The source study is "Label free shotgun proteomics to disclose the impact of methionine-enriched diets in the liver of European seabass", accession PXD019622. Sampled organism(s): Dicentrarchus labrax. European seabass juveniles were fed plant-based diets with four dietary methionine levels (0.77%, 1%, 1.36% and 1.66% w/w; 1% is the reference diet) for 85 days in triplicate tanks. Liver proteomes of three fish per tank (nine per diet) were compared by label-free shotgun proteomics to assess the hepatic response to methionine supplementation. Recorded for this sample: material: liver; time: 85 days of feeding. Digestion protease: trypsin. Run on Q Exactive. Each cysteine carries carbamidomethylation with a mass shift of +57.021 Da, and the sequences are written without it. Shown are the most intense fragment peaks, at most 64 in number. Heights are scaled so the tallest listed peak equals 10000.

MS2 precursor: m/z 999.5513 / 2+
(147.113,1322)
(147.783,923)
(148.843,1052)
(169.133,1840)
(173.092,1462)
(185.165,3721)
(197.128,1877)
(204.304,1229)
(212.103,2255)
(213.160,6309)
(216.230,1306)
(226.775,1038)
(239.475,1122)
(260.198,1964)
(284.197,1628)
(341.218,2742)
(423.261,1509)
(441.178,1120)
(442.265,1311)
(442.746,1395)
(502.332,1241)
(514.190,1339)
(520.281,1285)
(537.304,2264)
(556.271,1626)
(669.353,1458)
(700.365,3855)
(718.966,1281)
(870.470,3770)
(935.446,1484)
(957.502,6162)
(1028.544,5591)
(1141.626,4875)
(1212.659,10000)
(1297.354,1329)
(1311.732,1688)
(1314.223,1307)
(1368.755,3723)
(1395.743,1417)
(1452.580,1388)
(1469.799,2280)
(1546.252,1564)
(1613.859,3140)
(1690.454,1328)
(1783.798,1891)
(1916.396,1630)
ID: IVATGSTGVALASGIYNYLK
Certainty: 99%
Chemical formula: C91H148N22O28 | Monoisotopic mass: 1997.0833 Da | Precursor error: +2.4 ppm | Backbone bonds with an ion: 17 of 19 | Organism: Dicentrarchus labrax | Precursor neutral mass: 1997.088 Da
Identified fragments:
ion	m/z
y(11)+	1212.659
b(2)+	213.160
y(8)+	957.502
y(9)+	1028.544
y(10)+	1141.626
y(5)+	700.365
y(7)+	870.470
y(13)+	1368.755
a(2)+	185.165
y(16)+	1613.859
int. GVAL	341.218
y(14)+	1469.799
y(4)+	537.304
y(2)+	260.198
y(12)+	1311.732
b(3)+	284.197
y(3)+	423.261
int. AT	173.092
b(8)-H2O+	669.353
y(1)+	147.113
b(5)+	442.265
y(4)-NH3+	520.281
int. YNY	441.178